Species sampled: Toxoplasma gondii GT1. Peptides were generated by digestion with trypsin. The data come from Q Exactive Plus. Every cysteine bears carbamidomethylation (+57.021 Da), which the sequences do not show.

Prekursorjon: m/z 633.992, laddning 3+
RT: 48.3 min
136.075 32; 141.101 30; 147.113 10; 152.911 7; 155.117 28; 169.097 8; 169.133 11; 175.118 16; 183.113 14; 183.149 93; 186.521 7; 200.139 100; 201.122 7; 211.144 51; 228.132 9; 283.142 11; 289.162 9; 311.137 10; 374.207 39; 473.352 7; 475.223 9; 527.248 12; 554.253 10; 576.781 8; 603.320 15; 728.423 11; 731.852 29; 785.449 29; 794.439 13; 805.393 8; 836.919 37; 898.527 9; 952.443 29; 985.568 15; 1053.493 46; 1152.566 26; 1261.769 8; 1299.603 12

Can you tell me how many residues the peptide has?
It has 16 residues.

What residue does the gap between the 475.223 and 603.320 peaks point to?
The gap is 128.097, which matches lysine (K), residue mass 128.095.

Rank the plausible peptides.
NIPIYFVTFSDKGENR (99%)

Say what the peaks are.
136.08 imm(Y), 175.12 y(1), 183.11 internal-VT-H2O, 183.15 internal-IP-CO, 200.14 a(2), 201.12 internal-VT, 211.14 internal-IP, 228.13 b(2), 283.14 internal-YF-CO, 289.16 y(2), 311.14 internal-YF, 374.21 internal-PIY, 475.22 y(4), 527.25 y(9) 2+, 576.78 y(10) 2+, 603.32 y(5), 731.85 y(12) 2+, 805.39 y(7), 836.92 y(14) 2+, 952.44 y(8), 1053.49 y(9), 1152.57 y(10)

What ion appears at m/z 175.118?
The ion observed at m/z 175.118 is y(1). It represents the last residue (R), charge 1+.